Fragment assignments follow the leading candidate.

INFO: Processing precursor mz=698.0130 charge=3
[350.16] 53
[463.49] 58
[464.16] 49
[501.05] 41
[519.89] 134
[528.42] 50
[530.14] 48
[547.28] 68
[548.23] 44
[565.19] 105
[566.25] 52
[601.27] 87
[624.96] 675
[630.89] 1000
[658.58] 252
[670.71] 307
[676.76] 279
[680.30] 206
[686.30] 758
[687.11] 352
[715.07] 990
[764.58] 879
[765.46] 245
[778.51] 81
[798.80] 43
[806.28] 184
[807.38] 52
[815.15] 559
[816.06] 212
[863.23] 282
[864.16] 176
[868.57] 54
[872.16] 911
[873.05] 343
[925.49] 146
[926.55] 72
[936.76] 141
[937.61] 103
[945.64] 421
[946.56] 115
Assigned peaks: {"350.16": "b3", "463.49": "y8++", "464.16": "b4", "519.89": "y9++", "547.28": "b5-H2O", "565.19": "b5", "566.25": "b5 M+1", "601.27": "y10++", "630.89": "y16+++", "658.58": "y11++", "715.07": "y12++", "764.58": "y13++", "778.51": "y7", "815.15": "y14++", "872.16": "y15++", "925.49": "y8", "926.55": "y8 M+1", "945.64": "y16++"}
Call: SDM(ox)NTVLNYIFSHAQVTK(+8)
Match probability: 0.99
Formula: C85[13C]6H142N22[15N]2O30S
Theoretical neutral mass: 2091.0186 Da
Explained intensity: 56%
Backbone bonds with an ion: 10 of 17
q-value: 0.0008
From protein: Acetyl-CoA carboxylase 1 (ACACA, Q13085)
Neutral mass: 2091.017 Da
Residues the ladder does not order: S1-D2, S12-K18

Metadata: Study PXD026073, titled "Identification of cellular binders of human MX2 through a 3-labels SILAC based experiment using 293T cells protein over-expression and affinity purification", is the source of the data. Derived from Homo sapiens. Conditions of this sample: strain: 293T; material: cell lysate; extract: streptavidin affinity purification. Cleaved with trypsin. Measured on LTQ Orbitrap Velos. The fragment scans are low resolution (about ±0.5 m/z).